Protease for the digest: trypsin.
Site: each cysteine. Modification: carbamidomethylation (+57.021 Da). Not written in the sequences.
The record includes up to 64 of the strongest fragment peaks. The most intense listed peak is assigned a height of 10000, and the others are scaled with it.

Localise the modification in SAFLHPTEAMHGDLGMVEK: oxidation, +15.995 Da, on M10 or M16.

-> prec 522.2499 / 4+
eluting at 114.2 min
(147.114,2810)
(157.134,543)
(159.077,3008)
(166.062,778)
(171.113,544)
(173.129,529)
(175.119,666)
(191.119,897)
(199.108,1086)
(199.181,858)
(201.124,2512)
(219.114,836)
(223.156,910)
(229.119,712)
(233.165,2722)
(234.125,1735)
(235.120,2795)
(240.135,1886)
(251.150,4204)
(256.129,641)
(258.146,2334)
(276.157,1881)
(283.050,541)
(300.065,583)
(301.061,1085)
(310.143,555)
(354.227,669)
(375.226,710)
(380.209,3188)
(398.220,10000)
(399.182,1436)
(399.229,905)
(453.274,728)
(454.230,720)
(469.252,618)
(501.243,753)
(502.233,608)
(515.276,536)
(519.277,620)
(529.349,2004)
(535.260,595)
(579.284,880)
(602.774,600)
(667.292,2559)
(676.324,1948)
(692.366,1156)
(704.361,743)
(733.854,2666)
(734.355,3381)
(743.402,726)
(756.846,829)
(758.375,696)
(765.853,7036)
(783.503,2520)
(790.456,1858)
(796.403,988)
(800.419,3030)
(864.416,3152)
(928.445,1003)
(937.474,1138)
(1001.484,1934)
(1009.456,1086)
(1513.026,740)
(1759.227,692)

There is a fit between y6 at 692.366, y8 at 864.416 and y9 at 1001.484 and M16, and none between y6 at 692.366, y8 at 864.416 and y9 at 1001.484 and M10. The modification is on M16: SAFLHPTEAMHGDLGM(ox)VEK.

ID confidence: 99%
Assigned peaks: y1 at 147.114; b2 at 159.077; y2-H2O at 258.146; y2 at 276.157; y3 at 375.226; FLH internal at 398.220; y9(2+) at 501.243; y5 at 579.284; PTEAMH internal at 667.292; y6 at 692.366; y14-CH4SO(2+) at 733.854; y14-CH4SO(2+) 13C at 734.355; y7-CH4SO at 743.402; y14-H2O(2+) at 756.846; y14(2+) at 765.853; y8-CH4SO at 800.419; y8 at 864.416; y9-CH4SO at 937.474; y9 at 1001.484